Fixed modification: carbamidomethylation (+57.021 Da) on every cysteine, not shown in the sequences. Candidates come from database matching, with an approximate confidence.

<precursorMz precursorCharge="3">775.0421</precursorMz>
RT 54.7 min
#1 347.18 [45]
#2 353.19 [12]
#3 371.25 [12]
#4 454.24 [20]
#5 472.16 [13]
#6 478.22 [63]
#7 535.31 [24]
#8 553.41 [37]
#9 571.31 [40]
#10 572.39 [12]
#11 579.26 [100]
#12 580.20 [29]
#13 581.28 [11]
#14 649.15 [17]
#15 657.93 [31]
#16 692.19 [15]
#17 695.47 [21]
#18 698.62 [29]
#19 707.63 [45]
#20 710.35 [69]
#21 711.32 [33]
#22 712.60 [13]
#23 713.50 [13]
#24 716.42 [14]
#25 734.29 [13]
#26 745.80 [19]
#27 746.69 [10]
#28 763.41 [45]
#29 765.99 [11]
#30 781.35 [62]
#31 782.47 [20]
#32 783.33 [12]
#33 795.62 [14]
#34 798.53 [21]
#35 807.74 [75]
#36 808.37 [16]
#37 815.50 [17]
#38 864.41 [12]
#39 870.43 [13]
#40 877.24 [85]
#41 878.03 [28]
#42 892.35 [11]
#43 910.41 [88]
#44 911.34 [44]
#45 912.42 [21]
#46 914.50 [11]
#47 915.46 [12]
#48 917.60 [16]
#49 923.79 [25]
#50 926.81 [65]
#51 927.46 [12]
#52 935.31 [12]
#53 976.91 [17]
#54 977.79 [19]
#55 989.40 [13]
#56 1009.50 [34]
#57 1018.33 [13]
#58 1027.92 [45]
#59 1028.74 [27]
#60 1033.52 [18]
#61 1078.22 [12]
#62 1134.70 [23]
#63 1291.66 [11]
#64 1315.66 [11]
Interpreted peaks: 347.18 y3 +GDR | 478.22 y4 +M | 579.26 y5 +T | 710.35 y6 +M | 781.35 y7 +A | 910.41 y8 +E | 1009.50 y9 +V | 695.47 y12²⁺ +HDQ | 745.80 y13²⁺ +T | 795.62 y14²⁺ +V | 877.24 y15²⁺ +Y | 926.81 y16²⁺ +V | 976.91 y17²⁺ +T | 1027.92 y18²⁺ +T | 371.25 b4 | 571.31 b6 +TV | 734.29 b7 +Y | 657.93 b12²⁺ | 707.63 b13²⁺ +V | 807.74 b15²⁺ +EA | 923.79 b17²⁺ +MT | 892.35 y8-H2O | 353.19 b4-H2O | 454.24 b5-H2O | 716.42 b7-H2O | 815.50 b8-H2O | 698.62 b13-H2O²⁺ | 798.53 b15-H2O²⁺ | 914.50 b17-H2O²⁺ | 572.39 b6 iso1 | 580.20 y5 iso1 | 711.32 y6 iso1 | 782.47 y7 iso1 | 911.34 y8 iso1
Sequence: LGVTTVYVTHDQVEAMTMGDR
Confidence: 99%
Elemental formula: C98H159N27O34S2
Mass error: +2.6 ppm
Intensity explained: 71%
Measured neutral mass: 2322.104 Da
Order taken from the database: L1-V3, H10-Q12, G19-R21

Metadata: The origin of the sample is Cutibacterium granulosum DSM 20700. Enzymatic digestion was performed using trypsin. Fragmentation: CID; instrument: Orbitrap Fusion Lumos. Fragments were measured at unit resolution, so match them within 0.5 m/z.